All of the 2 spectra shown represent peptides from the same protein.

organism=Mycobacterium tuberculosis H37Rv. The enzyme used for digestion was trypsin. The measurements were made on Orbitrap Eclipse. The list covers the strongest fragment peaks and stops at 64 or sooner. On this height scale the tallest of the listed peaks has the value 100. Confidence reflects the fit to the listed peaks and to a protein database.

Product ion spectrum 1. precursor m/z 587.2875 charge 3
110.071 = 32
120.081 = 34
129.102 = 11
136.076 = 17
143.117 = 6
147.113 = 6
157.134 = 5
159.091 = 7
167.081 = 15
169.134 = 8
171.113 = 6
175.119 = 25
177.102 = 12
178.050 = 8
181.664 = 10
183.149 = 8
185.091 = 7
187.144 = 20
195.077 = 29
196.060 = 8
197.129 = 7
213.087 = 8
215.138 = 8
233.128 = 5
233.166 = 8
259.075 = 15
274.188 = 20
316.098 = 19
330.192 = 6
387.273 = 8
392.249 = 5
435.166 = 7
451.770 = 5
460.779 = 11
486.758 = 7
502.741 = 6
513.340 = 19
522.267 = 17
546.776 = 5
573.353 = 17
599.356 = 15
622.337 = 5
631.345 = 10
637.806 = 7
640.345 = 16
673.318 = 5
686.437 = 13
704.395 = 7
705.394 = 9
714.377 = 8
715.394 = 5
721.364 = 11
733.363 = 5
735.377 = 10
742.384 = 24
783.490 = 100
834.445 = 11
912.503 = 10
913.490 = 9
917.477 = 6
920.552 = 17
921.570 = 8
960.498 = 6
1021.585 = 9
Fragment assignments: 175.12 y1 +R | 274.19 y2 +V | 387.27 y3 +I | 573.35 y4 +W | 686.44 y5 +L | 783.49 y6 +P | 392.25 y6(2+) | 920.55 y7 +H | 460.78 y7(2+) | 640.35 y10(2+) +EET | 742.38 y12(2+) +GF | 631.35 y10-H2O(2+) | 213.09 b2-CH4SO | 259.08 b2-H2O | 316.10 b3-H2O | 110.07 imm(H) | 120.08 imm(F) | 159.09 imm(W)
Suggested sequence: EM(ox)GFEETHPLWIVR - secure

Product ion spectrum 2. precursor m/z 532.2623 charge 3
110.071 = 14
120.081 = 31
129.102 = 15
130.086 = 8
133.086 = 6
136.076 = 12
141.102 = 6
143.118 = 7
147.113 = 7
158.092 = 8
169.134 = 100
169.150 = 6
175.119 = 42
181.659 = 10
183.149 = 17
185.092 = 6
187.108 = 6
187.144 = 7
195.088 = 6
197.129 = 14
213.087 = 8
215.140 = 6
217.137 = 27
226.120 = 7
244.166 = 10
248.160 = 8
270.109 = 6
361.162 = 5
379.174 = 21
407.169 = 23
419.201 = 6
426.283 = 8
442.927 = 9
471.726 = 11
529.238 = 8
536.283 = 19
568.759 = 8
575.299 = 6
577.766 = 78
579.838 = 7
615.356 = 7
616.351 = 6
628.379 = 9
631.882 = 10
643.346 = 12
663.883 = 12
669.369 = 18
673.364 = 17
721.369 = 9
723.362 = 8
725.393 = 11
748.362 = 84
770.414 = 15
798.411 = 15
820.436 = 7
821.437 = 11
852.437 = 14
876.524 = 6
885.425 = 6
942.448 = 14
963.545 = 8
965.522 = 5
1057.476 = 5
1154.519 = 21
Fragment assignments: 175.12 y1 +R | 536.28 y4 +VFD | 748.36 y6 +PD | 885.43 y7 +H | 942.45 y8 +G | 471.73 y8(2+) | 1057.48 y9 +D | 529.24 y9(2+) | 1154.52 y10 +P | 577.77 y10(2+) | 158.09 y1-NH3 | 419.20 y3-H2O | 568.76 y10-H2O(2+) | 217.14 a2 | 169.13 int(PV-CO) | 185.09 int(PD-CO) | 195.09 int(GH) | 197.13 int(PV) | 213.09 int(PD) | 270.11 int(PDG) | 407.17 int(PDGH) | 110.07 imm(H) | 120.08 imm(F)
Suggested sequence: LMPVPDGHPDVFDR - secure

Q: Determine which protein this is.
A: Conserved protein (Rv0466, O53751).

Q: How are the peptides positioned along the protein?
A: LMPVPDGHPDVFDR (7-20), EMGFEETHPLWIVR (54-67).

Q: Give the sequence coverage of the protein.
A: The sequence coverage is 28 of 264 residues, equal to 11%.